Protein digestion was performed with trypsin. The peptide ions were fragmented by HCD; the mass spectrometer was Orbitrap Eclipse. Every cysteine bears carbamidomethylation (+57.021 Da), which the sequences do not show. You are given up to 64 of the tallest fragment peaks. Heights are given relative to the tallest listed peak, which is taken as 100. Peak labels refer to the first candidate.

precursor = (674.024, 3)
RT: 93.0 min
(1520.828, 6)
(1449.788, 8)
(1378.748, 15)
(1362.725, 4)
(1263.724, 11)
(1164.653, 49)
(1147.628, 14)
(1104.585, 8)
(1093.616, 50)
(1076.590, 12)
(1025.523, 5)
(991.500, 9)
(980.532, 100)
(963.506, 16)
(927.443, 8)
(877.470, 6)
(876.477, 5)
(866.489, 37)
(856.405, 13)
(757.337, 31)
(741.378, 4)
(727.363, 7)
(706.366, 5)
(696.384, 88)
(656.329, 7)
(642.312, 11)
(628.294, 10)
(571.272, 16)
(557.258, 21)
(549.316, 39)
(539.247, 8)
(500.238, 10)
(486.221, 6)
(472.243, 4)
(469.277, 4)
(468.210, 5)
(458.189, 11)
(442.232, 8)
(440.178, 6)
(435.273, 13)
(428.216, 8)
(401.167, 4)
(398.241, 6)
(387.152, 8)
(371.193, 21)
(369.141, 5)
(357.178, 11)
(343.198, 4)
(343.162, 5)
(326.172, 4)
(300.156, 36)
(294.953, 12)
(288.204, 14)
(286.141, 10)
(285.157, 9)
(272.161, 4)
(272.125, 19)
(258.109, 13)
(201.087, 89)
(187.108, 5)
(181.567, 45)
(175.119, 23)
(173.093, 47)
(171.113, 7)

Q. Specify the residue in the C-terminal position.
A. Arginine, written R.

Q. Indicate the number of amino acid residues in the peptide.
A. The peptide has 18 residues.

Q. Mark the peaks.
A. {"175.119": "y(1) +R", "288.204": "y(2) +L", "435.273": "y(3) +F", "549.316": "y(4) +N", "696.384": "y(5) +F", "866.489": "y(6) +K(ac)", "980.532": "y(7) +N", "1093.616": "y(8) +L", "1164.653": "y(9) +A", "1263.724": "y(10) +V", "1378.748": "y(11) +D", "1449.788": "y(12) +A", "1520.828": "y(13) +A", "201.087": "b(2) +AE", "300.156": "b(3) +V", "371.193": "b(4) +A", "500.238": "b(5) +E", "571.272": "b(6) +A", "642.312": "b(7) +A", "757.337": "b(8) +D", "856.405": "b(9) +V", "927.443": "b(10) +A", "963.506": "y(7)-NH3", "1076.590": "y(8)-NH3", "1147.628": "y(9)-NH3", "173.093": "a(2)", "272.161": "a(3)", "343.198": "a(4)", "472.243": "a(5)", "171.113": "int(VA)", "258.109": "int(AAD)", "272.125": "int(AEA)", "285.157": "int(NK(ac))", "286.141": "int(ADV)", "343.162": "int(AEAA)", "357.178": "int(AADV)", "387.152": "int(EAAD)", "398.241": "int(LNK(ac))", "469.277": "int(ALNK(ac))"}

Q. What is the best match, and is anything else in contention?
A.
- AEVAEAADVALNK(ac)FNFLR (prob. 99%)